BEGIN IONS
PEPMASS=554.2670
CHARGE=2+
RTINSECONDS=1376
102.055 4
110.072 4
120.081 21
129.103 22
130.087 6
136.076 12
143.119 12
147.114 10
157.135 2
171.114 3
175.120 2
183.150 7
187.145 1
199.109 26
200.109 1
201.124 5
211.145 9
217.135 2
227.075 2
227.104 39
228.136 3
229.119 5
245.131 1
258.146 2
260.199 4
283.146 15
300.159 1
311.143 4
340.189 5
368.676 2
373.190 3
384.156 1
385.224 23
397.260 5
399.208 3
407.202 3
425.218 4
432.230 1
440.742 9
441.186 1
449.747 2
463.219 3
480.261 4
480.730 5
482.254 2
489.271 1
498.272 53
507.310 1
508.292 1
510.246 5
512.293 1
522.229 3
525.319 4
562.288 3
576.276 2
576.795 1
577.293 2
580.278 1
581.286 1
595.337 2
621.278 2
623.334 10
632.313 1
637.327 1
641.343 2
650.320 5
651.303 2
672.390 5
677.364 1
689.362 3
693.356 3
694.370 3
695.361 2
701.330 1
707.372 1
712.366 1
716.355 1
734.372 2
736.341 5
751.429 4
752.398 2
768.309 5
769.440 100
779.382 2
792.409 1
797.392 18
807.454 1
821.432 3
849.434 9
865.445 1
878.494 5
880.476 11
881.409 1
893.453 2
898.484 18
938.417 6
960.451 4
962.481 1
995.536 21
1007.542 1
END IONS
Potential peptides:
- FYFKDMEK, 99%
Mods: none; Share of listed intensity explained: 21%; Bonds covered: 6 of 7; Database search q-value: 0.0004; Order not shown by the fragments: M6-E7
Fragment assignments: y1 147.114 | y3 407.202 | y4 522.229 | y5 650.320 | y6 797.392 | y7 960.451 | y7^2 480.730 | b2 311.143 | b5 701.330 | y1-H2O 129.103 | y1-NH3 130.087 | y2-H2O 258.146 | y5-H2O 632.313 | y6-H2O 779.382 | a2 283.146 | imm E 102.055 | imm F 120.081 | imm Y 136.076
Probably co-isolated: IPEPFQHLK (2+), giving b2 211.145 | y2 260.199 | b3 340.189 | y3 397.260 | y4 525.319 | y5 672.390 | b6 712.366 | y6 769.440 | b7 849.434 | y7 898.484 | y8 995.536

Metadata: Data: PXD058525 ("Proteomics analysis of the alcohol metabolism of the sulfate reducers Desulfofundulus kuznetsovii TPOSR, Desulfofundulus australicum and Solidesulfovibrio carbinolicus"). Recorded for this sample: material: cells; genotype: wild type; treatment: electron donor: methanol; dose: 20 mM; medium: sulfate basal medium with cobalt and vitamin B12; time: mid-exponential phase. The peptides result from digestion with trypsin. The instrument in this experiment was Orbitrap Exploris 480; ions were fragmented by HCD.